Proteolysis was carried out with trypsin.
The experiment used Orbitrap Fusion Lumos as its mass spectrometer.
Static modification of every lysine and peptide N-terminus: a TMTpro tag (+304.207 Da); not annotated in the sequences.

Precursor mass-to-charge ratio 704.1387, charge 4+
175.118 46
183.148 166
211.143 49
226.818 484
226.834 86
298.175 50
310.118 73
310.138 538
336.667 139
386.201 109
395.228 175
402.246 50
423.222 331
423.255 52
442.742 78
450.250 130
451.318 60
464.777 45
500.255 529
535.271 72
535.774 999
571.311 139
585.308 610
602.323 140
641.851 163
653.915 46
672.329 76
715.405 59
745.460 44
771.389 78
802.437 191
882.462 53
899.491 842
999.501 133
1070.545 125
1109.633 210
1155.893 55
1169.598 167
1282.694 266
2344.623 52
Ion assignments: [(175.118, "y1"), (402.246, "y3"), (602.323, "y5"), (715.405, "y6"), (802.437, "y7"), (899.491, "y8"), (450.250, "y8++"), (1109.633, "y10"), (535.271, "b2"), (672.329, "b3"), (336.667, "b3++"), (771.389, "b4"), (386.201, "b4++"), (442.742, "b5++"), (999.501, "b6"), (500.255, "b6++"), (1070.545, "b7"), (535.774, "b7++"), (1169.598, "b8"), (585.308, "b8++"), (1282.694, "b9"), (641.851, "b9++"), (882.462, "y8-NH3"), (183.148, "LP-CO internal"), (211.143, "LP internal"), (298.175, "IPS internal"), (310.138, "PPD internal"), (395.228, "PIPS internal"), (423.222, "LPPD internal")]
Best hit: DDHVLDAVLPPDIPIPSIAEVQR (prob. 99%)
Modified residues: only the fixed ones | Chemical formula: C120[13C]7H206N30[15N]2O39 | Calculated monoisotopic mass: 2812.5295 Da | Precursor error: -1.4 ppm | Intensity explained: 85% | Cleavages seen: 15 of 22 | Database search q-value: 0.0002 | Residues whose order the peaks leave open: D1-D2, P10-I13, P14-I15, A19-E20, V21-Q22